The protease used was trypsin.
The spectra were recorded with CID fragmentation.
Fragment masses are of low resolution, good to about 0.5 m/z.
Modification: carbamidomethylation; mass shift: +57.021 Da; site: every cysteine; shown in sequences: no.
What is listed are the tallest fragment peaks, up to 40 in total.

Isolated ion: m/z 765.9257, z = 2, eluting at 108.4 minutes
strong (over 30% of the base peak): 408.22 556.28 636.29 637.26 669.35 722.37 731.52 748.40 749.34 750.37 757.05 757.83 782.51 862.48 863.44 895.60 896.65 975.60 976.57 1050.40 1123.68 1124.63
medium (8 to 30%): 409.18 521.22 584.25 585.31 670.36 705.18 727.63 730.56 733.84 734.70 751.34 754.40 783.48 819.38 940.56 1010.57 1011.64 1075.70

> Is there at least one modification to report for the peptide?
Yes, specifically oxidation on M12.

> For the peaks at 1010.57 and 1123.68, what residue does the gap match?
Here the gap is 113.11, a match for leucine or isoleucine (L/I) with its residue mass of 113.08.

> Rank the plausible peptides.
LDIDVILLDLNM[Oxidation]K (near certain)

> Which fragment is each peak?
y3 = 408.22, y4 = 521.22, b5 = 556.28, y5 = 636.29, y5 M+1 = 637.26, b6 = 669.35, b6 M+1 = 670.36, y6 = 749.34, y6 M+1 = 750.37, precursor-H2O++ = 757.05, b7 = 782.51, b7 M+1 = 783.48, y7 = 862.48, y7 M+1 = 863.44, b8 = 895.60, b8 M+1 = 896.65, y8 = 975.60, y8 M+1 = 976.57, b9 = 1010.57, b10 = 1123.68, b10 M+1 = 1124.63